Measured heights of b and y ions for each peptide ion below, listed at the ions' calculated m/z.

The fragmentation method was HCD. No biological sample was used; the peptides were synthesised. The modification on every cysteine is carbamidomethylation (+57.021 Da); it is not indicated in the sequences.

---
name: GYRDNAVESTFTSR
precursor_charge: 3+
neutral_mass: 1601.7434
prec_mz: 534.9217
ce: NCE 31
masses: [175.1190, 255.6372, 262.1510, 306.1610, 339.1537, 363.1987, 377.1932, 388.6879, 453.2092, 510.2671, 606.2631, 611.3148, 677.3002, 691.8366, 698.3468, 773.3682, 776.3686, 827.3893, 905.4112, 926.4578, 992.4432, 1093.4908]
heights: [7, 3, 8, 2, 7, 31, 3, 2, 1, 50, 9, 26, 100, 1, 63, 2, 34, 78, 14, 4, 3, 1]
label: ["y1+", "y4++", "y2+", "y5++", "b6++", "y3+", "b3+", "b7++", "b8++", "y4+", "b5+", "y5+", "b6+", "y12++", "y6+", "y13++", "b7+", "y7+", "b8+", "y8+", "b9+", "b10+"]

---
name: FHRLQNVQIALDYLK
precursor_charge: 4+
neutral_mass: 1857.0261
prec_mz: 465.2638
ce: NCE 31
masses: [147.1128, 228.1310, 260.1969, 285.1346, 326.1892, 341.6928, 398.7143, 423.2602, 448.2485, 512.2778, 538.2871, 568.8198, 604.3384, 651.3712, 682.3784, 722.4083, 796.4213, 835.4924, 895.4897, 1023.5483]
heights: [12, 1, 14, 5, 1, 1, 31, 17, 53, 100, 26, 12, 5, 46, 6, 21, 8, 5, 11, 6]
label: ["y1+", "b5+++", "y2+", "b2+", "y5++", "b5++", "b6++", "y3+", "b7++", "b8++", "y4+", "b9++", "b10++", "y5+", "b5+", "y6+", "b6+", "y7+", "b7+", "b8+"]

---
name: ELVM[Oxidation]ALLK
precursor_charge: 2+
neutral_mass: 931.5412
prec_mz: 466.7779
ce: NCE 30
masses: [147.1128, 243.1339, 260.1969, 345.7146, 373.2809, 402.2566, 444.3181, 560.2748, 591.3535, 690.4219, 803.5059]
heights: [48, 19, 38, 39, 17, 6, 51, 1, 100, 78, 2]
label: ["y1+", "b2+", "y2+", "y6++", "y3+", "y7++", "y4+", "b5+", "y5+", "y6+", "y7+"]

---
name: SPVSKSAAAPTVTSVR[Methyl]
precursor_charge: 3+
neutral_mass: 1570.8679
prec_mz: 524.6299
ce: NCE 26
masses: [185.0921, 189.1346, 238.6450, 284.1605, 364.7005, 371.1925, 375.2350, 387.2294, 400.2191, 422.7480, 448.7455, 476.2827, 499.2693, 575.3511, 599.3273, 601.3486, 644.8646, 657.3566, 676.3988, 694.3988, 728.3937, 773.4516, 799.4308, 844.4887, 997.5313]
heights: [8, 4, 1, 6, 4, 1, 12, 100, 12, 7, 6, 47, 10, 30, 1, 1, 6, 3, 29, 10, 15, 42, 58, 2, 5]
label: ["b2+", "y1+", "y4++", "b3+", "b8++", "b4+", "y3+", "y7++", "b9++", "y8++", "b10++", "y4+", "b11++", "y5+", "b13++", "y12++", "y13++", "b7+", "y6+", "y14++", "b8+", "y7+", "b9+", "y8+", "b11+"]

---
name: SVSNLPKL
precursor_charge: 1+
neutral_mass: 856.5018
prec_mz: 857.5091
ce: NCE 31
masses: [187.1077, 260.1969, 274.1397, 357.2496, 388.1827, 470.3337, 501.2667, 584.3766, 671.4086]
heights: [14, 10, 3, 100, 23, 11, 27, 2, 12]
label: ["b2+", "y2+", "b3+", "y3+", "b4+", "y4+", "b5+", "y5+", "y6+"]

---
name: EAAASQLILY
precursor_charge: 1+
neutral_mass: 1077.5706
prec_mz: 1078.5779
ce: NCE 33
masses: [201.0870, 272.1241, 295.1652, 343.1612, 430.1932, 558.2518, 671.3359, 784.4199]
heights: [9, 21, 10, 26, 17, 50, 100, 28]
label: ["b2+", "b3+", "y2+", "b4+", "b5+", "b6+", "b7+", "b8+"]

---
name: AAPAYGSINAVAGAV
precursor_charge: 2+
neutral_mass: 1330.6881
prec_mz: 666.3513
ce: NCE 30
masses: [118.0863, 143.0815, 189.1234, 240.1343, 246.1448, 311.1714, 317.1819, 416.2504, 474.2347, 531.2562, 618.2882, 731.3723, 845.4152, 916.4523, 1015.5208, 1086.5579, 1143.5793]
heights: [88, 17, 100, 48, 45, 47, 53, 12, 42, 16, 12, 12, 27, 87, 44, 23, 29]
label: ["y1+", "b2+", "y2+", "b3+", "y3+", "b4+", "y4+", "y5+", "b5+", "b6+", "b7+", "b8+", "b9+", "b10+", "b11+", "b12+", "b13+"]

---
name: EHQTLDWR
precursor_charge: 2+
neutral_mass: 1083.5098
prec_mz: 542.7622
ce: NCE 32
masses: [175.1190, 267.1088, 361.1983, 395.1674, 476.2252, 478.2408, 496.2150, 589.3093, 690.3569, 724.3260, 818.4155]
heights: [7, 37, 100, 11, 7, 9, 2, 6, 24, 4, 33]
label: ["y1+", "b2+", "y2+", "b3+", "y3+", "y7++", "b4+", "y4+", "y5+", "b6+", "y6+"]